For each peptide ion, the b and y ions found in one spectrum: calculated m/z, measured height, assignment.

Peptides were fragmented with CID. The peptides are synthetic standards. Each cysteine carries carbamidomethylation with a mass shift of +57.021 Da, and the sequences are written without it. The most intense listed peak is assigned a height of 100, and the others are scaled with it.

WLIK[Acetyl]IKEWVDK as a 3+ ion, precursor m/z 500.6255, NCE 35
262.140(2.0) (y2)
300.171(9.0) (b2)
361.208(1.0) (y3)
412.773(1.0) (b6++)
413.255(1.0) (b3)
459.258(2.0) (y7++)
544.311(13.0) (y8++)
547.287(3.0) (y4)
600.853(100.0) (y9++)
657.395(36.0) (y10++)
676.330(14.0) (y5)
677.382(7.0) (b10++)
696.444(1.0) (b5)

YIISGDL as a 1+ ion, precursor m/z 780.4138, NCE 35
247.129(4.0) (y2)
277.155(23.0) (b2)
304.150(2.0) (y3)
390.239(23.0) (b3)
391.182(32.0) (y4)
477.271(18.0) (b4)
504.266(73.0) (y5)
534.292(13.0) (b5)
617.350(1.0) (y6)
649.319(100.0) (b6)

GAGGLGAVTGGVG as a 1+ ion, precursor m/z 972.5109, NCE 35
390.198(1.0) (y5)
484.251(2.0) (b7)
489.267(3.1) (y6)
560.304(1.0) (y7)
583.320(11.2) (b8)
617.325(3.1) (y8)
684.367(11.2) (b9)
730.409(2.0) (y9)
741.389(8.2) (b10)
787.431(3.1) (y10)
798.410(15.3) (b11)
844.452(11.2) (y11)
897.479(100.0) (b12)

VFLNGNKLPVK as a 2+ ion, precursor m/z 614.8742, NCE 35
246.181(2.0) (y2)
247.144(29.0) (b2)
343.234(51.0) (y3)
360.228(8.0) (b3)
435.264(4.0) (y8++)
456.318(23.0) (y4)
474.271(2.0) (b4)
492.287(100.0) (b9++)
531.293(4.0) (b5)
541.821(2.0) (b10++)
565.340(29.0) (y10++)
584.413(2.0) (y5)
698.456(13.0) (y6)
755.477(2.0) (y7)
773.430(14.0) (b7)
869.520(68.0) (y8)
886.515(43.0) (b8)
982.604(46.0) (y9)
983.567(15.0) (b9)
1082.636(13.0) (b10)

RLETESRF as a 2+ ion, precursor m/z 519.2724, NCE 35
166.086(12.0) (y1)
270.192(8.0) (b2)
399.235(28.0) (b3)
409.219(76.0) (y3)
436.733(100.0) (b7++)
500.283(16.0) (b4)
538.262(4.0) (y4)
629.325(84.0) (b5)
639.310(24.0) (y5)
716.357(12.0) (b6)
768.352(12.0) (y6)
872.458(12.0) (b7)
881.436(12.0) (y7)

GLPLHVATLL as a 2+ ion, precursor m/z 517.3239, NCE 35
171.113(2.0) (b2)
245.186(4.0) (y2)
346.234(3.0) (y3)
395.235(2.0) (b8++)
417.271(2.0) (y4)
432.271(100.0) (y8++)
451.777(31.0) (b9++)
617.377(2.0) (b6)
653.398(2.0) (y6)
688.414(8.0) (b7)
789.462(11.0) (b8)
863.535(14.0) (y8)
902.546(10.0) (b9)